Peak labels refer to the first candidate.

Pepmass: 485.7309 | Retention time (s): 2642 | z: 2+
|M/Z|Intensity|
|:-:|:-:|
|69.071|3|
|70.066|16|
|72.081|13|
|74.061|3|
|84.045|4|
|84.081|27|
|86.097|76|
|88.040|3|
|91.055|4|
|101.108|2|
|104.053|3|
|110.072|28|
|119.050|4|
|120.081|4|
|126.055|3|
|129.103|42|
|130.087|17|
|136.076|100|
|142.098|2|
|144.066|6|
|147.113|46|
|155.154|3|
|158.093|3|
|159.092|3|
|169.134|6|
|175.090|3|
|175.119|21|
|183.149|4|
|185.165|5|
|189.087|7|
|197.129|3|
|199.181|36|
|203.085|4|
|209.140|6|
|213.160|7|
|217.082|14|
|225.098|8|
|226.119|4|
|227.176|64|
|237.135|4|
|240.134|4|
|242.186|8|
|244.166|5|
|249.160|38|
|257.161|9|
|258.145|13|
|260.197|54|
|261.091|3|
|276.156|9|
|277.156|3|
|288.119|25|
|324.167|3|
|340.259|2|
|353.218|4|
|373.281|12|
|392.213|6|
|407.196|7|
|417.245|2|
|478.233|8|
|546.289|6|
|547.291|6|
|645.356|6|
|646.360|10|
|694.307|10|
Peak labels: 147.113 -> y1 +K, 276.156 -> y2 +E, 407.196 -> y3 +M, 478.233 -> y4 +A, 694.307 -> y6 +SE, 277.156 -> b2 +YI, 129.103 -> y1-H2O, 130.087 -> y1-NH3, 258.145 -> y2-H2O, 249.160 -> a2, 288.119 -> internal SEA, 84.045 -> immonium E-H2O, 84.081 -> immonium K-NH3, 86.097 -> immonium L/I, 101.108 -> immonium K, 104.053 -> immonium M, 136.076 -> immonium Y
Best match: YISEAMEK (confidence 99%)
Mods: none
Mass error: -0.5 ppm
Explained intensity: 50%
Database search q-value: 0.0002
Organism: Staphylococcus aureus
Residues the ladder does not order: Y1-I2, S3-E4

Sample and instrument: Organism of origin: Staphylococcus aureus. Cells were lysed with lysostaphin and deoxycholate, reduced with TCEP, alkylated with chloroacetamide, precipitated with chloroform-methanol, digested with trypsin and desalted on C18. Analysis was by nanoLC reversed-phase C18 on a Q Exactive HF-X with nano-ESI. Sample conditions: strain: SA191REV (sequence type 239); material: cells; medium: LB. Proteolysis: trypsin.